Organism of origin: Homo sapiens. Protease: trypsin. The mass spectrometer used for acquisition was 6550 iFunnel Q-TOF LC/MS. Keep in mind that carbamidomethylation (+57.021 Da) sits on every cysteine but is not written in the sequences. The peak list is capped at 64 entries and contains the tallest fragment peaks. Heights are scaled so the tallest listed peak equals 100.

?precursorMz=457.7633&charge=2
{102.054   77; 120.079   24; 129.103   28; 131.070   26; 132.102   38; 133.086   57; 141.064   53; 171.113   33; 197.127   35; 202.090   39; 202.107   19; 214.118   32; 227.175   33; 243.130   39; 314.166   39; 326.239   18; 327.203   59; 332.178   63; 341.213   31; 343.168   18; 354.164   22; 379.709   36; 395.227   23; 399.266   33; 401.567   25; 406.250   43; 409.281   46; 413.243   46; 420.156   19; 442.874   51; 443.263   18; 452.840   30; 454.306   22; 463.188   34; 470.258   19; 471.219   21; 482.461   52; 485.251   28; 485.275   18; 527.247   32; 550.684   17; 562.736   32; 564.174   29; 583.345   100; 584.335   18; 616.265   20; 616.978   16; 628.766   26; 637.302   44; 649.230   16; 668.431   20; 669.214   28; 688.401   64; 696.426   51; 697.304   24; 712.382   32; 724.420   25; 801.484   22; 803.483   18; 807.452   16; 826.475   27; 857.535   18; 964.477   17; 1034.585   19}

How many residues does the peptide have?
The peptide has 9 residues.

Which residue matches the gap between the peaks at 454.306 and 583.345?
The spacing of 129.039 matches glutamate (E), whose residue mass is 129.043.

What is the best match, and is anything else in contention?
VGLALELEA
Confidence: secure
Runners-up: nothing close

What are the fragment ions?
y3+ (332.178), b4+ (341.213), b5+ (454.306), b6+ (583.345), b7+ (696.426), y3-H2O+ (314.166), b8-H2O+ (807.452), a2+ (129.103), a7+ (668.431), E immonium (102.054)

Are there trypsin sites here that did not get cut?
Zero missed sites.